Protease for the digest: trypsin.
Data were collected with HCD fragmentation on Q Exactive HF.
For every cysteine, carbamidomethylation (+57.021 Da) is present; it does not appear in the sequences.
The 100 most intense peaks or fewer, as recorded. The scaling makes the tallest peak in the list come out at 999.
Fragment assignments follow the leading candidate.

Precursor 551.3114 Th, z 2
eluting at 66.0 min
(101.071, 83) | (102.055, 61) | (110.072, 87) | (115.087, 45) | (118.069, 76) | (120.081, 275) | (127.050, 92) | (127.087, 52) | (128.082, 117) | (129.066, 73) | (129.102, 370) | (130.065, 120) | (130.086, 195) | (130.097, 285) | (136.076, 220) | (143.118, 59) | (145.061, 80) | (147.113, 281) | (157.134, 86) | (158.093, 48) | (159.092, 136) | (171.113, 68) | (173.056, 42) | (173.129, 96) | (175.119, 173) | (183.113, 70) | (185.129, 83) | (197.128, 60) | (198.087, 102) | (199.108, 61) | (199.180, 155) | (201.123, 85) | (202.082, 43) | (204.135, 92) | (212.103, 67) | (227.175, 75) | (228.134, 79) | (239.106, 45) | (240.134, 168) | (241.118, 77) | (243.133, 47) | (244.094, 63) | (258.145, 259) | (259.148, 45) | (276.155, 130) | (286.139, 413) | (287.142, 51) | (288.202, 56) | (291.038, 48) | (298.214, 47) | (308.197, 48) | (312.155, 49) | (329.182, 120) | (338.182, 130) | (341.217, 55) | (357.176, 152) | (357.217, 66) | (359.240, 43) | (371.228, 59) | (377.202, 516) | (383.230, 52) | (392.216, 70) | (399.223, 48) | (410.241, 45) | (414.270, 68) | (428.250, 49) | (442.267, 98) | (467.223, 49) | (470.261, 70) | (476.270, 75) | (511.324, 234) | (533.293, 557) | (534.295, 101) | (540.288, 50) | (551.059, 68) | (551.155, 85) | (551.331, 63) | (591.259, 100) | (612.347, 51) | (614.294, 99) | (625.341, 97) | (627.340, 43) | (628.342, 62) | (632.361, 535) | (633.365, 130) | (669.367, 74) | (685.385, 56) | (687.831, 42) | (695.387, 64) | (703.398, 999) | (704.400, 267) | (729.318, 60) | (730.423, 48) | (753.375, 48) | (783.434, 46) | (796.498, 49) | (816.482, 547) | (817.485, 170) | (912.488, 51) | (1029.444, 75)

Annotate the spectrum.
| m/z | ion |
|---|---|
| 147.113 | y1 +K |
| 276.155 | y2 +E |
| 377.202 | y3 +T |
| 476.270 | y4 +V |
| 533.293 | y5 +G |
| 632.361 | y6 +V |
| 703.398 | y7 +A |
| 816.482 | y8 +L |
| 173.056 | b2 +GD |
| 286.139 | b3 +I |
| 399.223 | b4 +L |
| 470.261 | b5 +A |
| 129.102 | y1-H2O |
| 130.086 | y1-NH3 |
| 685.385 | y7-H2O |
| 145.061 | a2 |
| 258.145 | a3 |
| 371.228 | a4 |
| 442.267 | a5 |
| 143.118 | int. AV-CO |
| 157.134 | int. LA-CO |
| 171.113 | int. AV |
| 173.129 | int. VT-CO |
| 183.113 | int. VT-H2O |
| 185.129 | int. LA |
| 199.180 | int. IL-CO |
| 201.123 | int. VT |
| 227.175 | int. IL |
| 228.134 | int. AVG |
| 298.214 | int. ILA |
| 341.217 | int. LAVG |
| 102.055 | imm E |
| 259.148 | a3 M+1 |
| 287.142 | b3 M+1 |
| 534.295 | y5 M+1 |
| 633.365 | y6 M+1 |
| 704.400 | y7 M+1 |
| 817.485 | y8 M+1 |

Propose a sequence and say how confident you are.
GDILAVGVTEK (secure, 99%)